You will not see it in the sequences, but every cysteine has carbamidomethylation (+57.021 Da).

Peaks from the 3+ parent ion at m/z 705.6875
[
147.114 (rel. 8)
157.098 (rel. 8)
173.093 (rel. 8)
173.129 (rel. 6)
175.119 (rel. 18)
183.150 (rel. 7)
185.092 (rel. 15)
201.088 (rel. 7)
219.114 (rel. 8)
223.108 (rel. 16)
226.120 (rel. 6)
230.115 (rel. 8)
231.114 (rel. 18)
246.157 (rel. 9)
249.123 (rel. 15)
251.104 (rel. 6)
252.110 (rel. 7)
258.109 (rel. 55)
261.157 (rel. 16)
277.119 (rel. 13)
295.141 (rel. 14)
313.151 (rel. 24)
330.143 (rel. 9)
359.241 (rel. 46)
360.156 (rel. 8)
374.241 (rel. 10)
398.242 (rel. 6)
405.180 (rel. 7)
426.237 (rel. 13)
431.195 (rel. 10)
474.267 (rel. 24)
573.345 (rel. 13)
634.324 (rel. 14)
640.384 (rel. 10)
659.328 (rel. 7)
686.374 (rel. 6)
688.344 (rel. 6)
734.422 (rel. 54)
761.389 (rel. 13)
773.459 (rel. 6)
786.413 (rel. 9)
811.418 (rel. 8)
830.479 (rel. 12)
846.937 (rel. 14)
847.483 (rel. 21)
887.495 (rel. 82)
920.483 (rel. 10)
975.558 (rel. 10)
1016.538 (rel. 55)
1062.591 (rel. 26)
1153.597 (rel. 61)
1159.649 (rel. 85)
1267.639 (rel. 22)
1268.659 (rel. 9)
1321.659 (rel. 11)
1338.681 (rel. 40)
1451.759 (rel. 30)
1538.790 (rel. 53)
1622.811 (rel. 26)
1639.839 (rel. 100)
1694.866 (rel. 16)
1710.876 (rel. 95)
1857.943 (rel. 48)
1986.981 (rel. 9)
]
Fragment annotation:
173.09,int. AT
175.12,y1+
201.09,int. AE
219.11,int. FA
230.12,a3+
246.16,y2+
249.12,int. EF-CO
252.11,int. NH
258.11,b3+
277.12,int. EF
359.24,y3+
405.18,b4+
474.27,y4+
634.32,y12++
761.39,y15-NH3++
773.46,y7+
811.42,y16-H2O++
830.48,y8+
846.94,y17-H2O++
887.50,y9+
1016.54,y10+
1153.60,y11+
1267.64,y12+
1321.66,y13-NH3+
1338.68,y13+
1451.76,y14+
1538.79,y15+
1622.81,y16-NH3+
1639.84,y16+
1710.88,y17+
1857.94,y18+
1986.98,y19+
Top candidate: GAEFATSLANHEGGSLVDIAR (99%)
Modifications: none
Molecular formula: C90H143N27O32
Monoisotopic mass: 2114.0392 Da
Precursor mass error: +0.7 ppm
Share of listed intensity explained: 66%
Backbone bonds with an ion: 17 of 20
Protein's organism: Verticillium dahliae
Precursor neutral mass: 2114.041 Da
Order not fixed by the main ion series: G1-A2, S15-V17

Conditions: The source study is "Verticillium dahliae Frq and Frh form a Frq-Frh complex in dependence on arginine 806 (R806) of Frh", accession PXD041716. The sample under study is from Verticillium dahliae JR2. Experimental condition: strain: JR2; material: mycelium; medium: simulated xylem medium; time: 2 days; extract: GFP pull-down eluate. Protease used: trypsin. Mass spectrometer used: Q Exactive HF. These are deconvoluted peaks, so an ion of higher charge, the precursor included, can appear at its 1+ m/z.